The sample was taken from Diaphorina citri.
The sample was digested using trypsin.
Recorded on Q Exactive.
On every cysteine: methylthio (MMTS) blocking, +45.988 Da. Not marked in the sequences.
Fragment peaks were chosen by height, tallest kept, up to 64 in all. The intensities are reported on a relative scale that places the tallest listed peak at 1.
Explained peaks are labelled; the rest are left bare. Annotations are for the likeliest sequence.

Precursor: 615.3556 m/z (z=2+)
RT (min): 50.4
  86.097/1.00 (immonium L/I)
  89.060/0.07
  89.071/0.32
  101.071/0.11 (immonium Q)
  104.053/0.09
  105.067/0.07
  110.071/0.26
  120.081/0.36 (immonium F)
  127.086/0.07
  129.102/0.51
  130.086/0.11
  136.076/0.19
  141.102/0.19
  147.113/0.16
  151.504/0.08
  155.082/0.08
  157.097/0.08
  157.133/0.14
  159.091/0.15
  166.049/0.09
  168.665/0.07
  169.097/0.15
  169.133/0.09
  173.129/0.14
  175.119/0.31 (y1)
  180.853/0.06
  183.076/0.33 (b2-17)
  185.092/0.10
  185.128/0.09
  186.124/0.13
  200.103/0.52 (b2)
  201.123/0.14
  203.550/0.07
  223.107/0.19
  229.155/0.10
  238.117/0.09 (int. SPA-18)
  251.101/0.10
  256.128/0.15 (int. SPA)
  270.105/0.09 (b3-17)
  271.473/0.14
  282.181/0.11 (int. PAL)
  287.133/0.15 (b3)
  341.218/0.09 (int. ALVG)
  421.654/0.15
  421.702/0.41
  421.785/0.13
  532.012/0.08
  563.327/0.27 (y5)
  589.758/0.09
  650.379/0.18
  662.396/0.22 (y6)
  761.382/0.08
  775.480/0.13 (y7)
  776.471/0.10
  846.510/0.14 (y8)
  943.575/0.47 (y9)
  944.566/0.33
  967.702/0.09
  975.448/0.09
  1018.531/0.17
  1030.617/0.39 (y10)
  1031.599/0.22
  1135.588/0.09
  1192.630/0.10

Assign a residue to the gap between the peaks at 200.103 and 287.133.
Spacing 87.030 -> serine (S), residue mass 87.032.

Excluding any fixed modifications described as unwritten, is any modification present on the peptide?
No modifications to list.

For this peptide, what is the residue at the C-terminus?
It is arginine (R).

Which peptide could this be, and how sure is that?
  AQSPALVGLAFR: 99%

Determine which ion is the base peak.
The ion observed at m/z 86.097 is immonium L/I. It represents the immonium ion of leucine or isoleucine.

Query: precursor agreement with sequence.
Taking 615.3537 as the calculated m/z, the error equals +3.1 ppm.

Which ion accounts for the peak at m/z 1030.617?
m/z: 1030.617 | Ion: y10 | Description: the last 10 residues (SPALVGLAFR), charge 1+